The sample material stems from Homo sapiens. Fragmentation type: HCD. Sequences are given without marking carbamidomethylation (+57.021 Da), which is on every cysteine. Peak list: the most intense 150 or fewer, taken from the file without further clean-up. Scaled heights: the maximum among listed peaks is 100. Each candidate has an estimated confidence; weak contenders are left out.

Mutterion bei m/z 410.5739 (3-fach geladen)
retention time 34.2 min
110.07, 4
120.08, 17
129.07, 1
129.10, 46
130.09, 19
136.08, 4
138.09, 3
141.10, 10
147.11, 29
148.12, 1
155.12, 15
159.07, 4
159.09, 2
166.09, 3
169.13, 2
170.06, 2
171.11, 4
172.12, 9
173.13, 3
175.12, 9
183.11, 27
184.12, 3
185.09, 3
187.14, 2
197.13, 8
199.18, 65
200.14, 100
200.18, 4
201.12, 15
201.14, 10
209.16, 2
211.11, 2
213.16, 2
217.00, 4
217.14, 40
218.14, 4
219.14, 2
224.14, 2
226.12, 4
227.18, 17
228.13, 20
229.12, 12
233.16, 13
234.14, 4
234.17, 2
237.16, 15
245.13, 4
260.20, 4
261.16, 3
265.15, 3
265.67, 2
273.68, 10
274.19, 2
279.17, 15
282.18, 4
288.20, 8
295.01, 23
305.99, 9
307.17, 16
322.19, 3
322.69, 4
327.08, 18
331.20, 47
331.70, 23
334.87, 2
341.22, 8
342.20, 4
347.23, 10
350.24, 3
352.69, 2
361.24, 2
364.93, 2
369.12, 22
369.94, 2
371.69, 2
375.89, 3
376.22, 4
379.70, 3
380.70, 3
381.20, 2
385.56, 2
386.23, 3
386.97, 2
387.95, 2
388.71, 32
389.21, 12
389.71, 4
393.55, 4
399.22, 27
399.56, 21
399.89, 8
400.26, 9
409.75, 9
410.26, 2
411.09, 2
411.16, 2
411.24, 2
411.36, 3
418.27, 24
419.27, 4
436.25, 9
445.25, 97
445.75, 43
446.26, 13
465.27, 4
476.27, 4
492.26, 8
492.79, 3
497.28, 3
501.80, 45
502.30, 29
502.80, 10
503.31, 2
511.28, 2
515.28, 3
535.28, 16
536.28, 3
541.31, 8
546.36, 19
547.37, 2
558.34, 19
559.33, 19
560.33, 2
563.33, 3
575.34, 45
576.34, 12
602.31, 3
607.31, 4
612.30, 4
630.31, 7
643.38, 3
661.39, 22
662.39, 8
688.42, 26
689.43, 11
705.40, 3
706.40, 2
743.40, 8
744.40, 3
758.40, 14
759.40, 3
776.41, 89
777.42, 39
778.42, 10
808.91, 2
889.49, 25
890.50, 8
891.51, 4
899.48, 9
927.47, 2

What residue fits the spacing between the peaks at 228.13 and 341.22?
The separation is 113.09, consistent with leucine or isoleucine (L/I) at residue mass 113.08.

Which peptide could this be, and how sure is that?
NLLIDDKGTIK [0.99]

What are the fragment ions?
129.10 (y1-18), 130.09 (y1-17), 147.11 (y1), 148.12 (y1 13C), 199.18 (int LL-28), 200.14 (a2), 200.18 (int LL-28 13C), 201.12 (y4-17(2+)), 201.14 (a2 13C), 211.11 (b2-17), 227.18 (int LL), 228.13 (b2), 229.12 (int ID), 260.20 (y2), 273.68 (y5(2+)), 274.19 (y5(2+) 13C), 322.19 (y6-18(2+)), 322.69 (y6-17(2+)), 331.20 (y6(2+)), 331.70 (y6(2+) 13C), 334.87 (y9(3+)), 341.22 (b3), 342.20 (int LID), 361.24 (y3), 379.70 (y7-18(2+)), 388.71 (y7(2+)), 389.21 (y7(2+) 13C), 389.71 (y7(2+) 13C2), 400.26 (y4-18), 418.27 (y4), 419.27 (y4 13C), 436.25 (y8-18(2+)), 445.25 (y8(2+)), 445.75 (y8(2+) 13C), 446.26 (y8(2+) 13C2), 492.79 (y9-18(2+)), 501.80 (y9(2+)), 502.30 (y9(2+) 13C), 502.80 (y9(2+) 13C2), 546.36 (y5), 547.37 (y5 13C), 558.34 (y10(2+)), 643.38 (y6-18), 661.39 (y6), 662.39 (y6 13C), 758.40 (y7-18), 759.40 (y7-18 13C), 776.41 (y7), 777.42 (y7 13C), 778.42 (y7 13C2), 889.49 (y8), 890.50 (y8 13C), 891.51 (y8 13C2)